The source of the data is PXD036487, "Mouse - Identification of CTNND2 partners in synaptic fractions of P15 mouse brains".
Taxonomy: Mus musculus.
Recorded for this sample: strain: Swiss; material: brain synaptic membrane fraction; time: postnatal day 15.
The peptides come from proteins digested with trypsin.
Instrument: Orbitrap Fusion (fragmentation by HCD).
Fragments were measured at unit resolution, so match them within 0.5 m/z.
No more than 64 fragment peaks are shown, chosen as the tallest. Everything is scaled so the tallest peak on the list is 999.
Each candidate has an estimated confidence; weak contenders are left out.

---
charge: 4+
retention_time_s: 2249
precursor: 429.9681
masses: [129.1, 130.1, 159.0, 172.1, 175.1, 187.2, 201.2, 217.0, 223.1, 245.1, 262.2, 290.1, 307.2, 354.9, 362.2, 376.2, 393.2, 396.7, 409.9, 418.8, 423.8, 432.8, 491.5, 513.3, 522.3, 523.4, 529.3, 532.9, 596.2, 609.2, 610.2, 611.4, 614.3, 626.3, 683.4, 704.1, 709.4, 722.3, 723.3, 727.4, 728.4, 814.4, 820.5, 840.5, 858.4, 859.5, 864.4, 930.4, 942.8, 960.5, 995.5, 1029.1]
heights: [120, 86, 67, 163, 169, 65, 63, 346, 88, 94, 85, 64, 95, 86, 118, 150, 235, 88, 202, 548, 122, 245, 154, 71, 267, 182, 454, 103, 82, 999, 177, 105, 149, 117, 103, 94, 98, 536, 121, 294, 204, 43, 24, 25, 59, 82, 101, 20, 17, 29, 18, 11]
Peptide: MLNRELTHLSEMSR
Match confidence: almost certain, 99%
Other contenders: none found
Modifications: none
Monoisotopic mass: 1715.8447 Da
Error: -0.8 ppm
Explained intensity: 49%
Backbone bonds with an ion: 9 of 13
Measured neutral mass: 1715.843 Da
Order not fixed by the main ion series: L2-L6
Peaks accounted for: [(609.2, "y5"), (722.3, "y6"), (529.3, "y13 3+"), (217.0, "a2"), (522.3, "y4"), (393.2, "y3"), (610.2, "y5 iso1"), (175.1, "y1"), (376.2, "y3-NH3"), (723.3, "y6 iso1"), (626.3, "b5-H2O"), (245.1, "b2 or y2-NH3"), (262.2, "y2"), (859.5, "y7"), (858.4, "b7"), (960.5, "y8"), (840.5, "b7-H2O"), (995.5, "b8")]